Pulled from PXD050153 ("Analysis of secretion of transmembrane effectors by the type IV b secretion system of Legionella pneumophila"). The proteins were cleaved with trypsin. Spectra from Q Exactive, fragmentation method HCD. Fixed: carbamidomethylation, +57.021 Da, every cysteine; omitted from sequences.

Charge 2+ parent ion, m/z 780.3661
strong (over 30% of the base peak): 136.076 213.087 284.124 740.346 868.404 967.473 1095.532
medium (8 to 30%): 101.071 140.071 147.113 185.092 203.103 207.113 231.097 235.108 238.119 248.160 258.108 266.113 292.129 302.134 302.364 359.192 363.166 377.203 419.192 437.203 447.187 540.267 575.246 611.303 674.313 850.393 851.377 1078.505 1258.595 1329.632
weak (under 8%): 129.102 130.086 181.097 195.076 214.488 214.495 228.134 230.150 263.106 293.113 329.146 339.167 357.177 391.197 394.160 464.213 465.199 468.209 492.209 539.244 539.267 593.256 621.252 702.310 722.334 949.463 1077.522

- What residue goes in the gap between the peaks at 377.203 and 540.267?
  Gap: 163.064 | Match: tyrosine (Y) | Residue mass: 163.063

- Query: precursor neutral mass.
  1558.718 Da. Working: subtract the proton mass 1.00728 from the m/z, then multiply by 2.

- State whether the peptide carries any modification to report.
  None.

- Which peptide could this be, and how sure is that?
  ETAYQVQEAYETK (99%)

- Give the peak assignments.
  101.071 [imm Q]; 129.102 [y1-H2O]; 130.086 [y1-NH3]; 136.076 [imm Y]; 147.113 [y1]; 203.103 [a2]; 207.113 [AY-CO internal]; 213.087 [b2-H2O]; 228.134 [QV internal]; 230.150 [y2-H2O]; 231.097 [b2]; 235.108 [AY internal]; 248.160 [y2]; 258.108 [QE internal]; 284.124 [b3-H2O]; 292.129 [YQ internal]; 293.113 [YE internal]; 302.134 [b3]; 329.146 [QEA internal]; 339.167 [VQE-H2O internal]; 357.177 [VQE internal]; 359.192 [y3-H2O]; 363.166 [AYQ internal]; 377.203 [y3]; 391.197 [YQV internal]; 394.160 [YET internal]; 437.203 [a4]; 447.187 [b4-H2O]; 464.213 [TAYQ internal]; 465.199 [b4]; 492.209 [QEAY internal]; 539.267 [y9-H2O 2+]; 540.267 [y4]; 575.246 [b5-H2O]; 593.256 [b5]; 611.303 [y5]; 674.313 [b6-H2O]; 722.334 [y6-H2O]; 740.346 [y6]; 850.393 [y7-H2O]; 851.377 [y7-NH3]; 868.404 [y7]; 949.463 [y8-H2O]; 967.473 [y8]; 1077.522 [y9-H2O]; 1078.505 [y9-NH3]; 1095.532 [y9]; 1258.595 [y10]; 1329.632 [y11]

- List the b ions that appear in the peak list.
  b2, b3, b4 and b5.

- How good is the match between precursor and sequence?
  The error is +1.6 ppm, given a calculated m/z of 780.3648.

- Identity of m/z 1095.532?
  m/z 1095.532 = y9; the last 9 residues (QVQEAYETK), charge 1+.

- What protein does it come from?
  Agglutination protein (C3928_04805, A0A2S6F1N7), residues 317 to 329; it is shared, with other genes numbering 5.